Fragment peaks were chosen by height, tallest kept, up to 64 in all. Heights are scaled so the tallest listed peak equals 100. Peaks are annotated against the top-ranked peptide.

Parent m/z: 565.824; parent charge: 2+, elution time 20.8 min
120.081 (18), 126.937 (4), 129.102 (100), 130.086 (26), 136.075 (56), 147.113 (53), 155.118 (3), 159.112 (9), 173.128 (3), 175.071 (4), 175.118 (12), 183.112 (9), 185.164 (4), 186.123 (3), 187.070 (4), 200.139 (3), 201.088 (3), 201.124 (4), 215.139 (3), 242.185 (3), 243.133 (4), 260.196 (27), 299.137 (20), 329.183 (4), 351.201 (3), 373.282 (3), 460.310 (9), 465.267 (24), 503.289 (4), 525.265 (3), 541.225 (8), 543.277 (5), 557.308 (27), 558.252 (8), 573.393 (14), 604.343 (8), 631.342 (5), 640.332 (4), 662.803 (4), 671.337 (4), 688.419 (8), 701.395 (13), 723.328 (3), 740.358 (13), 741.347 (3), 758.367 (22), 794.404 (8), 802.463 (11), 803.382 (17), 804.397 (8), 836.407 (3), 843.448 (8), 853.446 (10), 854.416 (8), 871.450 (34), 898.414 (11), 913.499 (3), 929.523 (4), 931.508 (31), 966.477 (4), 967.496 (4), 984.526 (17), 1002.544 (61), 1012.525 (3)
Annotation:
- 129.102: y1-H2O
- 130.086: y1-NH3
- 147.113: y1
- 173.128: int(LS-CO)
- 183.112: b2-NH3
- 200.139: b2
- 201.088: int(AE)
- 201.124: int(LS)
- 242.185: y2-H2O
- 260.196: y2
- 329.183: b3
- 373.282: y3
- 460.310: y4
- 541.225: b5-NH3
- 557.308: parent-NH3^2
- 558.252: b5
- 573.393: y5
- 671.337: b6
- 688.419: y6
- 740.358: b7-H2O
- 741.347: b7-NH3
- 758.367: b7
- 802.463: y7
- 853.446: b8-H2O
- 854.416: b8-NH3
- 871.450: b8
- 913.499: y8-H2O
- 931.508: y8
- 967.496: b9-NH3
- 984.526: b9
- 1002.544: y9
Peptide candidates: {"KAENDLSLLK": "99%"}
Chemical formula: C49H87N13O17
Monoisotopic mass: 1129.6343 Da
Protein match: Uncharacterized protein (AWC38_SpisGene1471, A0A2B4SYK6)
Residues: 1854-1863
Organism: Stylophora pistillata
Residues whose order the peaks leave open: none

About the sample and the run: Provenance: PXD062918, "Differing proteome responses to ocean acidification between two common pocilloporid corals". The sample under study is from Stylophora pistillata. The protease used was trypsin. Fragment ions were generated by HCD.